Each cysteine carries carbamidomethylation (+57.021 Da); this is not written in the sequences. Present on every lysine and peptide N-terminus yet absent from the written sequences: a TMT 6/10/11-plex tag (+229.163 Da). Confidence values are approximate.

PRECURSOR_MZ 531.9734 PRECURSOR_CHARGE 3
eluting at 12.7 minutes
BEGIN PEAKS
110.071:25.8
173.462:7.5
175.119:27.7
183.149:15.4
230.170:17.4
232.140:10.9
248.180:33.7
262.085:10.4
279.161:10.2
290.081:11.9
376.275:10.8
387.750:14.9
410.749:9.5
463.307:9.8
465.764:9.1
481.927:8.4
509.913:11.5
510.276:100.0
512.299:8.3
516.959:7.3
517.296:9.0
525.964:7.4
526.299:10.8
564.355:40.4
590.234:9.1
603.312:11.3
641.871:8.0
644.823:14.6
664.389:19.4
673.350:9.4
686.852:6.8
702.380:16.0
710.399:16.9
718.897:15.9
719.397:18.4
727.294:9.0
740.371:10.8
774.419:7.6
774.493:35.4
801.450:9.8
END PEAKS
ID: LSTQDRPAAIHR
Probability: 90%
PTMs: only the fixed ones
Theoretical neutral mass: 1592.8950 Da
Error: +2.1 ppm
Share of listed intensity explained: 25%
From protein: Protein cordon-bleu (COBL, O75128)
Protein positions: 961-972
Precursor neutral mass: 1592.898 Da
Stretches of unproven order: L1-D5, P7-I10
Peak identities: 110.071 -> H immonium; 175.119 -> y1; 230.170 -> tag ion; 410.749 -> y7++; 465.764 -> b6++; 525.964 -> precursor-H2O+++; 526.299 -> precursor-NH3+++; 641.871 -> b10++; 664.389 -> y6; 710.399 -> b11++; 774.419 -> b5

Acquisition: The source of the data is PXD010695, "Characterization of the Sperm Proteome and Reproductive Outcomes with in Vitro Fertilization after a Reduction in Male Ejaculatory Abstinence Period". Taxon: Homo sapiens. The sample: material: sperm from semen; clinical group: normal. Cleaved with trypsin. Data were collected with HCD fragmentation on Orbitrap Fusion.